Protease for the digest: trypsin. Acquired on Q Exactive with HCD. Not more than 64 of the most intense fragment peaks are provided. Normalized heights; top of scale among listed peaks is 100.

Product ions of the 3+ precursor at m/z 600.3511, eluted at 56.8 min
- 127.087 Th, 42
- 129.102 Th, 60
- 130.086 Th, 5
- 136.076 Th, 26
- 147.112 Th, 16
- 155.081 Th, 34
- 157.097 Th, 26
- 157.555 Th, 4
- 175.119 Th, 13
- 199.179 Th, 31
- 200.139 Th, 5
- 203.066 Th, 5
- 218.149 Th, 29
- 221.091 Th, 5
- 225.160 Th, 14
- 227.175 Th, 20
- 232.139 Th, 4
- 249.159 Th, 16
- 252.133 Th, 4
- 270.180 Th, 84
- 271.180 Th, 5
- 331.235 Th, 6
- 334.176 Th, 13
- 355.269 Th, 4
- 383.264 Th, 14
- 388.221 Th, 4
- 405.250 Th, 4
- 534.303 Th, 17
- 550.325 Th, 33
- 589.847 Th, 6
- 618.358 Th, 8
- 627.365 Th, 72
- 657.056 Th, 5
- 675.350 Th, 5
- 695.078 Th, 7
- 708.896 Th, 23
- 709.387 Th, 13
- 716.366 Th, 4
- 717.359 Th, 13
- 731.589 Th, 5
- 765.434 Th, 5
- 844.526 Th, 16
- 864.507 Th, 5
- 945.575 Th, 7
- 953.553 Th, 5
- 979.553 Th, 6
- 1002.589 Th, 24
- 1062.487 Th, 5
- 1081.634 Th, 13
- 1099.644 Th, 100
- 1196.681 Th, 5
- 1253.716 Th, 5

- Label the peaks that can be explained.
  127.087 -> internal GP-CO; 129.102 -> a(2); 130.086 -> y(1)-NH3; 136.076 -> imm. Y; 147.112 -> y(1); 155.081 -> internal GP; 157.097 -> b(2); 199.179 -> internal IL-CO; 200.139 -> y(2)-H2O; 218.149 -> y(2); 221.091 -> internal YG; 227.175 -> internal IL; 252.133 -> internal GPP; 270.180 -> b(3); 331.235 -> y(3); 334.176 -> internal LYG; 355.269 -> a(4); 383.264 -> b(4); 550.325 -> y(10)++; 589.847 -> y(11)-H2O++; 618.358 -> y(12)-H2O++; 627.365 -> y(12)++; 708.896 -> y(13)++; 765.434 -> y(14)++; 844.526 -> y(7); 945.575 -> y(8); 1002.589 -> y(9); 1081.634 -> y(10)-H2O; 1099.644 -> y(10); 1253.716 -> y(12)

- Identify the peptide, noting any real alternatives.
  GVILYGPPGTGK[+114.0429]TLLAK [0.99]

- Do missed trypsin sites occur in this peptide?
  Zero.

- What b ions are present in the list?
  b2, b3 and b4.

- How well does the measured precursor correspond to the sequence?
  -2.1 ppm, based on a calculated m/z of 600.3524.

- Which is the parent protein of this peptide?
  26S proteasome regulatory subunit 4 (Psmc1, P62192), residues 221 to 237.